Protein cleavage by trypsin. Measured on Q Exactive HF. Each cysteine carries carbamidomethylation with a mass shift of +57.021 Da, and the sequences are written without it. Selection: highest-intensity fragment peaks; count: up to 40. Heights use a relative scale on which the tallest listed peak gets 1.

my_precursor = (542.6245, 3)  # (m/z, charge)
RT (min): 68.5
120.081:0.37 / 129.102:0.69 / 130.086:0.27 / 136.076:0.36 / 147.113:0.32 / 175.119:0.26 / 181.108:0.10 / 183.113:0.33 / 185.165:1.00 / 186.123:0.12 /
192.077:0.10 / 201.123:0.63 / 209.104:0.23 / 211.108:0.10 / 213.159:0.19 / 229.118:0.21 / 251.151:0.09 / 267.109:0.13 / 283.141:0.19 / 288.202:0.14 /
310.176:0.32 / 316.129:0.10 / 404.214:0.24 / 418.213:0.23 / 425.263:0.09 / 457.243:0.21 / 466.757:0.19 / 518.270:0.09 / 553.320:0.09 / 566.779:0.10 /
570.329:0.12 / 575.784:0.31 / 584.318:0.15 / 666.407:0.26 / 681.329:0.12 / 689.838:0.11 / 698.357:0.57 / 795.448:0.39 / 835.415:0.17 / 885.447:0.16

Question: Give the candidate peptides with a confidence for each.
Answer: LVEVDGKEWLFYK 99%

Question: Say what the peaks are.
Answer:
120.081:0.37 imm(F) / 129.102:0.69 y1-H2O / 130.086:0.27 y1-NH3 / 136.076:0.36 imm(Y) / 147.113:0.32 y1 / 175.119:0.26 ? / 181.108:0.10 ? / 183.113:0.33 ? / 185.165:1.00 a2 / 186.123:0.12 ? /
192.077:0.10 ? / 201.123:0.63 ? / 209.104:0.23 ? / 211.108:0.10 ? / 213.159:0.19 b2 / 229.118:0.21 ? / 251.151:0.09 ? / 267.109:0.13 ? / 283.141:0.19 ? / 288.202:0.14 ? /
310.176:0.32 y2 / 316.129:0.10 ? / 404.214:0.24 ? / 418.213:0.23 ? / 425.263:0.09 ? / 457.243:0.21 y3 / 466.757:0.19 ? / 518.270:0.09 ? / 553.320:0.09 ? / 566.779:0.10 ? /
570.329:0.12 y4 / 575.784:0.31 ? / 584.318:0.15 ? / 666.407:0.26 ? / 681.329:0.12 ? / 689.838:0.11 ? / 698.357:0.57 y11-H2O²⁺ / 795.448:0.39 ? / 835.415:0.17 ? / 885.447:0.16 y6

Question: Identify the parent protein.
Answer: Propionate CoA-transferase (SAMN04488557_2737, A0A1I7NQ60, Hyphomicrobium facile), residues 155 to 167.

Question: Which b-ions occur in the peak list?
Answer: b2.